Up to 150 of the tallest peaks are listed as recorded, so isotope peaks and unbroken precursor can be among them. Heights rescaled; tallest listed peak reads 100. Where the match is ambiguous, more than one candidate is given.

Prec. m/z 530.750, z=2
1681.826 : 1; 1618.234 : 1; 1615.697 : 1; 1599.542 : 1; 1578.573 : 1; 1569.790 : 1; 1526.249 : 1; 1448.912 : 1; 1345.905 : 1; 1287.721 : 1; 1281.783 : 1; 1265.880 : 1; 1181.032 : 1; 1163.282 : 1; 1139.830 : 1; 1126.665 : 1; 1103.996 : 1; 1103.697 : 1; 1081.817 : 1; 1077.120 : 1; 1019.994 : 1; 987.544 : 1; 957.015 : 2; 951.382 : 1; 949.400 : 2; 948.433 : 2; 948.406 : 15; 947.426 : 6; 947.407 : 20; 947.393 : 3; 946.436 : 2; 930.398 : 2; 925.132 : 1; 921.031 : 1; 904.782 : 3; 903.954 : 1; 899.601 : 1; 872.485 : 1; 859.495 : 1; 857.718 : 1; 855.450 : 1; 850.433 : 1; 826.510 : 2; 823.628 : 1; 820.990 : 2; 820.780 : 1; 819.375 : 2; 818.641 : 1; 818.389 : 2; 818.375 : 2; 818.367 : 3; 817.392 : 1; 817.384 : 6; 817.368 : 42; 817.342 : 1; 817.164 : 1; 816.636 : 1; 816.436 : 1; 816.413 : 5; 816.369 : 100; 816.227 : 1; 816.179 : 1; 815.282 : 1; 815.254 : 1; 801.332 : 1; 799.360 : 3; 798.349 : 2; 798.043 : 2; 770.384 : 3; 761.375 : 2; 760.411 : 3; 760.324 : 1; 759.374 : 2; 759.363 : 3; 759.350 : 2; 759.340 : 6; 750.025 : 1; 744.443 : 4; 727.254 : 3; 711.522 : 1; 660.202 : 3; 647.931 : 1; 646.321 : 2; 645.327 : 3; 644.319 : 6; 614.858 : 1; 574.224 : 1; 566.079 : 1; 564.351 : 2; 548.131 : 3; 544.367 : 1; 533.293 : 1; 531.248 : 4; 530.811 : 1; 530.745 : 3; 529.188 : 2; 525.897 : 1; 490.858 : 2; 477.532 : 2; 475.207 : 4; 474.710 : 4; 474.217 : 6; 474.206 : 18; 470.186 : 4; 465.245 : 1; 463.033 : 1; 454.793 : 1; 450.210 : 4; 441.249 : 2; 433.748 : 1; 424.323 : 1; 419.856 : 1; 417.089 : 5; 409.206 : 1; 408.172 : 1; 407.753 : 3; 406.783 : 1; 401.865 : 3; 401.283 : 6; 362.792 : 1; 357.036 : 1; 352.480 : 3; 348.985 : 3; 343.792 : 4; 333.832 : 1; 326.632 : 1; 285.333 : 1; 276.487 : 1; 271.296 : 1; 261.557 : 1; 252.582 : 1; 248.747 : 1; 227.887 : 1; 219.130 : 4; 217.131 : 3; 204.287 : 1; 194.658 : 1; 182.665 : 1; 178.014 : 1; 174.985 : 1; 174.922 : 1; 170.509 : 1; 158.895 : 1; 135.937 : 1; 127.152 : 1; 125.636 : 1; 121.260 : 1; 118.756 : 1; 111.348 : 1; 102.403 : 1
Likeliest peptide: LMGDY(ph)LLR
Estimated confidence: 0.99
Modifications: phosphorylation on Y5
Molecular formula: C44H74N11O15PS
Theoretical neutral mass: 1059.4824 Da
Backbone bonds with an ion: 5 of 7
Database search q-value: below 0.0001
Protein's organism: Homo sapiens
Peak identities: 401.283 is y3 | 474.206 is y7(2+) | 474.710 is y7(2+) M+1 | 475.207 is y7(2+) M+2 | 530.745 is prec(2+) | 531.248 is prec(2+) M+1 | 644.319 is y4 | 645.327 is y4 M+1 | 660.202 is b5 | 759.340 is y5 | 798.349 is y6-H2O | 816.369 is y6 | 930.398 is y7-NH3 | 947.407 is y7 | 948.406 is y7 M+1

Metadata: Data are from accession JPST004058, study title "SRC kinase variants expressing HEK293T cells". Species sampled: Homo sapiens. Conditions of this sample: strain: HEK293T; material: cell lysate; extract: TiO2 phosphopeptide enrichment. Enzyme used for proteolysis: trypsin.